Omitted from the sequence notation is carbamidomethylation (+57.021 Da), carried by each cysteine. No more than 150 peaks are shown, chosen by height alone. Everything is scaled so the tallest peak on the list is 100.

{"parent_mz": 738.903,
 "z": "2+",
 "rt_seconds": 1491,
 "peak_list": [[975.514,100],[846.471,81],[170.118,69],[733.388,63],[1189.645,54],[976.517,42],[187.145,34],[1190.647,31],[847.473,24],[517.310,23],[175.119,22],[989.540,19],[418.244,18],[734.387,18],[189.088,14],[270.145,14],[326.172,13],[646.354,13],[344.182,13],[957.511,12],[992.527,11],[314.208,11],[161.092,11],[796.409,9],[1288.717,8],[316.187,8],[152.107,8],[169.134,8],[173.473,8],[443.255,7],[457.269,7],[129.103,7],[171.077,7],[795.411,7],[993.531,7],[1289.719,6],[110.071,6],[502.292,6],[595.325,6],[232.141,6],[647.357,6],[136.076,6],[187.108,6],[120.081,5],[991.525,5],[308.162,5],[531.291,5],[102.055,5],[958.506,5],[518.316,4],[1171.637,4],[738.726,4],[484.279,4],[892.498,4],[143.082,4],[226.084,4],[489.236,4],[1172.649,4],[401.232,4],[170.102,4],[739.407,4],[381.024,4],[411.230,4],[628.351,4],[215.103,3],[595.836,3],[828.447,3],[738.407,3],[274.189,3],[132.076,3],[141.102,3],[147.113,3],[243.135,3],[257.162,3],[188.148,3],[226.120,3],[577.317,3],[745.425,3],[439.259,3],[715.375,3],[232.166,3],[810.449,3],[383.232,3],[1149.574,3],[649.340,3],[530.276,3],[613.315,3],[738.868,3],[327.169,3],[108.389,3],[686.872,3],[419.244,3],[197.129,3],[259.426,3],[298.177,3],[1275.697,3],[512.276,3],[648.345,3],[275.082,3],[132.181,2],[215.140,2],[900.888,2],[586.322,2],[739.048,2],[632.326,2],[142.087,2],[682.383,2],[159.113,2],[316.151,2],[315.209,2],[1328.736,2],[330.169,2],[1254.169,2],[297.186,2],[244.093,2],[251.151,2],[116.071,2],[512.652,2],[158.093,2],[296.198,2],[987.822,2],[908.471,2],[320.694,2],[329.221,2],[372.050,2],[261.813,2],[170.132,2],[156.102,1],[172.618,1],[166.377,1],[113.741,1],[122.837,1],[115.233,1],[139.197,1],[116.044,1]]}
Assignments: 102.055: imm E, 158.093: y1-NH3, 159.113: internal SV-CO, 161.092: a2, 171.077: b2-H2O, 175.119: y1, 187.108: internal SV, 189.088: b2, 215.140: internal EL-CO, 243.135: internal EL, 257.162: y2-NH3, 270.145: b3-H2O, 274.189: y2, 314.208: internal VK[hydroxyisobutyryl], 315.209: internal VK[hydroxyisobutyryl] isotope, 316.151: internal SEV, 316.187: internal K[hydroxyisobutyryl]E-CO, 326.172: internal K[hydroxyisobutyryl]E-H2O, 330.169: internal ELS, 344.182: internal K[hydroxyisobutyryl]E, 418.244: y4, 419.244: y4 isotope, 439.259: internal K[hydroxyisobutyryl]EL-H2O, 443.255: internal VK[hydroxyisobutyryl]E, 457.269: internal K[hydroxyisobutyryl]EL, 484.279: b4-H2O, 502.292: b4, 517.310: y5, 518.316: y5 isotope, 586.322: y10-H2O 2+, 595.325: y10 2+, 613.315: b5-H2O, 646.354: y6, 647.357: y6 isotope, 715.375: y7-H2O, 733.388: y7, 734.387: y7 isotope, 846.471: y8, 847.473: y8 isotope, 957.511: y9-H2O, 958.506: y9-H2O isotope, 975.514: y9, 976.517: y9 isotope, 1171.637: y10-H2O, 1172.649: y10-H2O isotope, 1189.645: y10, 1190.647: y10 isotope, 1288.717: y11, 1289.719: y11 isotope
Shortlist: {"TSVK[hydroxyisobutyryl]ELSEVGSVR": "90%"}
Modified residues: hydroxyisobutyrylation on K4 | Formula: C62H109N17O24 | Calculated mass: 1475.7831 Da | Matched intensity: 64% | Protein's organism: Mus musculus | Residues the ladder does not order: T1-S2, G10-S11

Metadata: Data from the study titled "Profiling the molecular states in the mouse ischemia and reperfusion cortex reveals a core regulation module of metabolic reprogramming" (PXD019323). The biological source of the sample is Mus musculus. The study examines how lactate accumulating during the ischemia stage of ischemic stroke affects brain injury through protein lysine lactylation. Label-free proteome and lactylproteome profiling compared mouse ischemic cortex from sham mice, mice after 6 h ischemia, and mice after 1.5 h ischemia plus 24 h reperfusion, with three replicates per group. The enzyme used for digestion was trypsin. The instrument in this experiment was Q Exactive Plus; ions were fragmented by HCD.